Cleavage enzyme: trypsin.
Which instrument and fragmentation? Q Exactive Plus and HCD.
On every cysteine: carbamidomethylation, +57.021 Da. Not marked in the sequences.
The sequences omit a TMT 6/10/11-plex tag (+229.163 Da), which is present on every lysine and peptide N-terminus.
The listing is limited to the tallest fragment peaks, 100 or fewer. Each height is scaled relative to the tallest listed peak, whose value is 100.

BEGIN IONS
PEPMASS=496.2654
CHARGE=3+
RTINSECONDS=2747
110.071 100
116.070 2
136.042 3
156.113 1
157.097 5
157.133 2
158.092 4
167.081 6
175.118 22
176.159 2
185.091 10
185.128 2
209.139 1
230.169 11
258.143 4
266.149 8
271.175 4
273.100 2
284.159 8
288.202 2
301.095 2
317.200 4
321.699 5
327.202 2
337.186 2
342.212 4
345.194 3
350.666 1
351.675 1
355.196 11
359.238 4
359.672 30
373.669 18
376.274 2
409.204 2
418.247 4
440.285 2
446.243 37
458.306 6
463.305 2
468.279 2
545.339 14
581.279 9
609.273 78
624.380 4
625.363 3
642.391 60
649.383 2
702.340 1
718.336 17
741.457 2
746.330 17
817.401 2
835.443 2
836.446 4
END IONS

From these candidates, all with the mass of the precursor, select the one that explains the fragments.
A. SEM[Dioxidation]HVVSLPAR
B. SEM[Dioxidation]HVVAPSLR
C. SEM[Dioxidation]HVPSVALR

(C)
Matched b and y ion counts: 9 for A, 10 for B and 13 for C.

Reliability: 0.90
Fragment matches:
m/z 110.071: imm(H)
m/z 157.097: internal PS-CO
m/z 157.133: internal AL-CO
m/z 158.092: y1-NH3+
m/z 167.081: internal PS-H2O
m/z 175.118: y1+
m/z 185.091: internal PS
m/z 185.128: internal AL
m/z 230.169: whole tag
m/z 258.143: internal SVA
m/z 266.149: internal VPS-H2O
m/z 271.175: y2-NH3+
m/z 273.100: internal M[Dioxidation]H-CO
m/z 284.159: internal VPS
m/z 288.202: y2+
m/z 301.095: internal M[Dioxidation]H
m/z 317.200: b1+
m/z 321.699: y6++
m/z 342.212: y3-NH3+
m/z 355.196: internal PSVA
m/z 359.238: y3+
m/z 373.669: b4++
m/z 418.247: a2+
m/z 446.243: b2+
m/z 458.306: y4+
m/z 468.279: internal PSVAL
m/z 545.339: y5+
m/z 581.279: a3+
m/z 609.273: b3+
m/z 624.380: y6-H2O+
m/z 625.363: y6-NH3+
m/z 642.391: y6+
m/z 718.336: a4+
m/z 741.457: y7+
m/z 746.330: b4+